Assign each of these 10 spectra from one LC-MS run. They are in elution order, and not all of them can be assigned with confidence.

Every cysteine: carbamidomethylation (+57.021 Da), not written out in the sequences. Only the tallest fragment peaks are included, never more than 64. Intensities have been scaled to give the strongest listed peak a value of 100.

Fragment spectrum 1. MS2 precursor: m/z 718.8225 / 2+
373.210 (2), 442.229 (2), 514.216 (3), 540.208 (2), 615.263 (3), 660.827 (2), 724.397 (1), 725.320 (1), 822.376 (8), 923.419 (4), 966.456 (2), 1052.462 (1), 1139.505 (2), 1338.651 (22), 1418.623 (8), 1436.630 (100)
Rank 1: RPS(+79.97)PPPQPSS(+79.97)VK
Probability correct: 30%
Alternatives: RPS(+79.97)PPPQPS(+79.97)SVK [25%]
Positional isomers that this scan does not fully resolve.
Identified fragments for the first candidate:
* 615.263 = b5
* 724.397 = y7-H3PO4
* 725.320 = y6
* 822.376 = y7
* 1436.630 = p

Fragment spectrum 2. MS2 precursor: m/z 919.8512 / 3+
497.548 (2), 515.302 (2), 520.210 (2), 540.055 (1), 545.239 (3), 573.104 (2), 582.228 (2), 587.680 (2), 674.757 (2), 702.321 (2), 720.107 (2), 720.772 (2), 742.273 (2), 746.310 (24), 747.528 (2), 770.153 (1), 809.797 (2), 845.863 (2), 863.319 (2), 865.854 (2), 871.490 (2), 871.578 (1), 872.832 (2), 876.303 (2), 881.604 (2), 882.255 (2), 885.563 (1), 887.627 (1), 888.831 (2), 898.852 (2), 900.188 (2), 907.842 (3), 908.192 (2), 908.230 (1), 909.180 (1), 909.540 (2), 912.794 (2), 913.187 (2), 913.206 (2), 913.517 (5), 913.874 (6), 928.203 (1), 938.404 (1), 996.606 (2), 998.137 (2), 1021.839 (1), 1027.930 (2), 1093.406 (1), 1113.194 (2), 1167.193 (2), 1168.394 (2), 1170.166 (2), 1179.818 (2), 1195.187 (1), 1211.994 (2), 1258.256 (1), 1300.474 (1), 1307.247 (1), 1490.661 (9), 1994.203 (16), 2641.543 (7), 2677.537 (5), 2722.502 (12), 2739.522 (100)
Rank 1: no peptide assigned

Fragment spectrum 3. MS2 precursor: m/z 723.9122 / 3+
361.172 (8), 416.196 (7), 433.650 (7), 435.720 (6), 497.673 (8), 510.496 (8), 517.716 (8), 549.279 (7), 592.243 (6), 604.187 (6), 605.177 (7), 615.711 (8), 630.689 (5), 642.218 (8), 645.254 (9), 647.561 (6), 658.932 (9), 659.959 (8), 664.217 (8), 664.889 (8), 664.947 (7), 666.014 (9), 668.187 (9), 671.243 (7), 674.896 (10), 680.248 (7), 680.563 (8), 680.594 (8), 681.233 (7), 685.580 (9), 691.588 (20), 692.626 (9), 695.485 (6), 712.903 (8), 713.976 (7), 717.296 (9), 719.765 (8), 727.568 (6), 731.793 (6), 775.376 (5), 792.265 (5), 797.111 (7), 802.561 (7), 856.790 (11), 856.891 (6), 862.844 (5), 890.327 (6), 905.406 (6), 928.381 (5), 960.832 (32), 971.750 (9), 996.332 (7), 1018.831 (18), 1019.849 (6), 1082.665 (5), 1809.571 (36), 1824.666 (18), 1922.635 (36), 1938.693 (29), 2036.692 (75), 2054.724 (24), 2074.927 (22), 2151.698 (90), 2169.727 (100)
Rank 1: no peptide assigned

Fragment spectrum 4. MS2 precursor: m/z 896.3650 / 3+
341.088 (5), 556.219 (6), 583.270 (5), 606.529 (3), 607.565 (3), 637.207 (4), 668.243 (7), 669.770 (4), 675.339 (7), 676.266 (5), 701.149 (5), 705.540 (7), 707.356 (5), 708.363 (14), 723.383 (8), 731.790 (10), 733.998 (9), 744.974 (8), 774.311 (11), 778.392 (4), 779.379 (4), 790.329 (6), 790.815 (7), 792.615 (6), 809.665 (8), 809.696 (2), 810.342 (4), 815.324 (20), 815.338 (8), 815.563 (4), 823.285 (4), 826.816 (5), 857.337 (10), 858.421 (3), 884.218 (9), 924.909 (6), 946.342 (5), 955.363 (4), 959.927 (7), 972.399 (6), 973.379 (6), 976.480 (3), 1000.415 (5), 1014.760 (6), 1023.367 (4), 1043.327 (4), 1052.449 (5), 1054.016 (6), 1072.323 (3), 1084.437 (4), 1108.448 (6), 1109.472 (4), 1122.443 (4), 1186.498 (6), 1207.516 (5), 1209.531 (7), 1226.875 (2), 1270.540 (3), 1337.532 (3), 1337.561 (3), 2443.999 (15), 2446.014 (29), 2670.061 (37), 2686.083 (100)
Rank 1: ENPY(+79.97)ANAGKNPDEVSY(+79.97)AGDNFVR
Probability correct: 90%
Matched intensity: 18% | Stretches of unproven order: E1-N2, P3-Y4, A5-N6, A7-D12, S15-Y16, G18-R23
Identified fragments:
* 637.207 = b5-H2O
* 676.266 = b12^2+
* 707.356 = y6
* 731.790 = b13-H2O^2+
* 778.392 = y7
* 790.329 = b14^2+
* 815.338 = y21^3+
* 946.342 = b16-H2O^2+
* 955.363 = b16^2+
* 959.927 = y17^2+
* 1052.449 = y19^2+
* 1108.448 = y9
* 1122.443 = b10-NH3
* 1207.516 = y10
* 1270.540 = y22-H2O^2+
* 2443.999 = y21

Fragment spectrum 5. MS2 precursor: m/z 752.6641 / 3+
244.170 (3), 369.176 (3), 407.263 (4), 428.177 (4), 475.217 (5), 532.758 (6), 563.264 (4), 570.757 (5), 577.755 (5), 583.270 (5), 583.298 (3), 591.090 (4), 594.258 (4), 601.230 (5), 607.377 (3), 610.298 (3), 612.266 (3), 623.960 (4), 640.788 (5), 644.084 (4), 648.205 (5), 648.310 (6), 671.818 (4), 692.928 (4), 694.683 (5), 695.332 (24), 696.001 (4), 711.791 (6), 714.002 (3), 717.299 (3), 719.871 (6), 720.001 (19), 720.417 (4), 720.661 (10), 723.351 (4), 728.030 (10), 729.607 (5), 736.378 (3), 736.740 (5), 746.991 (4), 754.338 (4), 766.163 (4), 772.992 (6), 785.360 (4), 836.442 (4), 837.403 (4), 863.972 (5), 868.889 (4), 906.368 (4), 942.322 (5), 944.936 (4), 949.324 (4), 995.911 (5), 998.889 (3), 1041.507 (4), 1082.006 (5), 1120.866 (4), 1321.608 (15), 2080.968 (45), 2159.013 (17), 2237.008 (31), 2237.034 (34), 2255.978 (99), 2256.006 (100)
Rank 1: KHEADELSGDAS(+79.97)VEDDAFIK
Probability correct: 60%
Alternatives: KHEADELS(+79.97)GDASVEDDAFIK [30%]
Positional isomers that this scan does not fully resolve.
Identified fragments for the first candidate:
* 407.263 = y3
* 475.217 = b9-H2O^2+
* 563.264 = b5-H2O
* 717.299 = y13^2+
* 720.001 = p-H3PO4^3+
* 746.991 = p-NH3^3+
* 837.403 = y7
* 995.911 = y18^2+
* 998.889 = b18^2+
* 1321.608 = b13-H3PO4
* 2255.978 = p

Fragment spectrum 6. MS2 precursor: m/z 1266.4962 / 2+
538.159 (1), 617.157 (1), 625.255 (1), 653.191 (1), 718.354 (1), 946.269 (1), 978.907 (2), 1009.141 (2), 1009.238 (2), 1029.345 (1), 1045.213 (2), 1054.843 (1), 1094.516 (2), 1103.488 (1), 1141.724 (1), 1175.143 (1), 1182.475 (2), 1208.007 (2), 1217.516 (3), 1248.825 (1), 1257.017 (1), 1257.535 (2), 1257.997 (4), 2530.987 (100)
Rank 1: no peptide assigned

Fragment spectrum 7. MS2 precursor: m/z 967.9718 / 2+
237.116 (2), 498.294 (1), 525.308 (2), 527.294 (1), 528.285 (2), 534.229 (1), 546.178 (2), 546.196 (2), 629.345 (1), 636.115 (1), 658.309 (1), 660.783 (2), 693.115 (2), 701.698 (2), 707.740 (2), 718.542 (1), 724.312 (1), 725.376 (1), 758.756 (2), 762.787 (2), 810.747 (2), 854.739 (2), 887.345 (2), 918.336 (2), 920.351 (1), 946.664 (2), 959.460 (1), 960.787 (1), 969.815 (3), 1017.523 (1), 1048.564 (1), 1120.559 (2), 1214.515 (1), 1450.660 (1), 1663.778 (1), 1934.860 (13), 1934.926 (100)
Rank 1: GPSPAPAPAAS(+79.97)PQPGSRGPR
Probability correct: 25%
Alternatives: GPS(+79.97)PAPAPAASPQPGSRGPR [20%]
Positional isomers that this scan does not fully resolve.
Identified fragments for the first candidate:
* 629.345 = y6
* 959.460 = p-NH3^2+
* 1450.660 = b16
* 1663.778 = b18
* 1934.926 = p

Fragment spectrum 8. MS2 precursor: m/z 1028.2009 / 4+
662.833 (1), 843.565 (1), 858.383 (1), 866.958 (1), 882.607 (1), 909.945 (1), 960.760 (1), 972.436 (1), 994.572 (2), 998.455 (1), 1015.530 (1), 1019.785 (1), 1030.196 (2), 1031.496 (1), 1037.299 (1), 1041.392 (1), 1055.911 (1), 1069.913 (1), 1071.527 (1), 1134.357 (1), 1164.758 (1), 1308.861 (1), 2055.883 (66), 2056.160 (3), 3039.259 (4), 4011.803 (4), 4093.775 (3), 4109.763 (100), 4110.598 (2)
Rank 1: unidentified

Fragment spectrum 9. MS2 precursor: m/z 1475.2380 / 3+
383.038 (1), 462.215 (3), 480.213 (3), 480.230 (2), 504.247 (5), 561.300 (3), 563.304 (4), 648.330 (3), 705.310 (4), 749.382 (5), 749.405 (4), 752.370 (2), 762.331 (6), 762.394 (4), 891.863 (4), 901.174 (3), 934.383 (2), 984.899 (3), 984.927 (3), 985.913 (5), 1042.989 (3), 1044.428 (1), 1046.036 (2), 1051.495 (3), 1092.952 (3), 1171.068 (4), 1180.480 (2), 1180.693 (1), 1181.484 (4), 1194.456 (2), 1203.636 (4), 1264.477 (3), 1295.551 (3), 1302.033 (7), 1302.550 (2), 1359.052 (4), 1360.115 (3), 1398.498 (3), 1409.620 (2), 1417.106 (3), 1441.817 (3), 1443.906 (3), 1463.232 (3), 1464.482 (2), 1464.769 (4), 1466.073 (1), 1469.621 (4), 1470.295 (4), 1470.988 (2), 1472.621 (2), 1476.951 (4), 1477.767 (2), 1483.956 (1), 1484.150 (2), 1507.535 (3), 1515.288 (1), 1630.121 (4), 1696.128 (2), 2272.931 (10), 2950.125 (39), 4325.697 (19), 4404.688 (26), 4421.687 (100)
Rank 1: none found

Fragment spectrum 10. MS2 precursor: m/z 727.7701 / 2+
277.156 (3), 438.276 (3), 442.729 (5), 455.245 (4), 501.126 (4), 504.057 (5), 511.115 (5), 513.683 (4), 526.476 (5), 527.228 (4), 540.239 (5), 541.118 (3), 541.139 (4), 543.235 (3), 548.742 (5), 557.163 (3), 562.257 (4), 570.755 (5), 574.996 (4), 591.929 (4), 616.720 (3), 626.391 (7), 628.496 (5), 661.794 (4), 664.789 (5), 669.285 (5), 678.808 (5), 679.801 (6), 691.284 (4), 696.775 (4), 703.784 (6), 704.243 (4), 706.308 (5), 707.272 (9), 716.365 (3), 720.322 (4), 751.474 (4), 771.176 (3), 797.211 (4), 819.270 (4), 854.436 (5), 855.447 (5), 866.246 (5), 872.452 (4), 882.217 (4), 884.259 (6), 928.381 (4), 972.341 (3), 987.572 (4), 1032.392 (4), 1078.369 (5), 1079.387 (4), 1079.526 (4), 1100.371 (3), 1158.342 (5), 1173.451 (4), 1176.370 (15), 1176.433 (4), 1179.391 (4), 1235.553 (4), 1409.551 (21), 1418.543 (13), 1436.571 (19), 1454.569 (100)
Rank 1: unidentified

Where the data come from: This one is from Homo sapiens. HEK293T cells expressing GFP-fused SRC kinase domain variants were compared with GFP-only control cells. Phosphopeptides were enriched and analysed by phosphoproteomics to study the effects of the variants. Sample details: strain: HEK293T; material: cell lysate; extract: TiO2 phosphopeptide enrichment. Cleaved with trypsin.